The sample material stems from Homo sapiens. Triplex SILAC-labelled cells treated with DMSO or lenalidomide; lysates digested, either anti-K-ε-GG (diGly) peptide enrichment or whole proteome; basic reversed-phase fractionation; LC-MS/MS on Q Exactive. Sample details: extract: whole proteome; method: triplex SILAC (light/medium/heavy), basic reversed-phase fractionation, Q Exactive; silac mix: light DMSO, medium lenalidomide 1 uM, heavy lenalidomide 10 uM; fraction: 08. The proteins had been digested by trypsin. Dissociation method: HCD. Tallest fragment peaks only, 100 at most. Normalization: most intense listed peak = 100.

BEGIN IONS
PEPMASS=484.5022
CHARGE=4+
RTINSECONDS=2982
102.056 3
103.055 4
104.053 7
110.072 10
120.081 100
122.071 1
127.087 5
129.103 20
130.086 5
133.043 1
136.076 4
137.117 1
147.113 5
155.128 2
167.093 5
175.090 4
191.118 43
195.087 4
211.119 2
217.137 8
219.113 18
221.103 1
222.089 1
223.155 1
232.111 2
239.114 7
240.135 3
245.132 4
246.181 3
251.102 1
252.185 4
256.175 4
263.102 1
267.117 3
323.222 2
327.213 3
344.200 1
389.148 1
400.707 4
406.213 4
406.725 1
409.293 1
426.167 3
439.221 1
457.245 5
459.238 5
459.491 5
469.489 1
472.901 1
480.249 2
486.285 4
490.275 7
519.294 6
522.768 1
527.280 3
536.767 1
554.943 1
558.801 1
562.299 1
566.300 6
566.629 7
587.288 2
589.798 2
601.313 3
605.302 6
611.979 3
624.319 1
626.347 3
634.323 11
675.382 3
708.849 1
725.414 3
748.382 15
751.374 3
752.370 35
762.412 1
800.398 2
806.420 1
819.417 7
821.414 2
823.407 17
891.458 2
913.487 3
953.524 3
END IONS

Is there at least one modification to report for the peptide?
Yes. Modification entry: carbamidomethylation on C13.

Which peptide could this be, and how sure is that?
THYRLELMEKDLC[Carbamidomethyl]VK, 99%

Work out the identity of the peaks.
{"y1": 147.113, "y2": 246.181, "y3": 406.213, "y4": 519.294, "y5": 634.323, "y6": 762.412, "y7": 891.458, "y13(3+)": 566.300, "y14(3+)": 611.979, "y14(4+)": 459.238, "b2": 239.114, "b6": 800.398, "b6(2+)": 400.707, "b7": 913.487, "b7(2+)": 457.245, "b8(2+)": 522.768, "b9(2+)": 587.288, "b11(2+)": 708.849, "b11(3+)": 472.901, "y1-18": 129.103, "y1-17": 130.086, "b2-18": 221.103, "a2": 211.119, "precursor-17(4+)": 480.249, "internal DLC[Carbamidomethyl]": 389.148, "internal YRLE": 562.299, "Imm-E": 102.056, "Imm-M": 104.053, "Imm-H": 110.072, "Imm-C(cam)": 133.043, "Imm-Y": 136.076, "y14(4+) iso1": 459.491, "y13(3+) iso1": 566.629}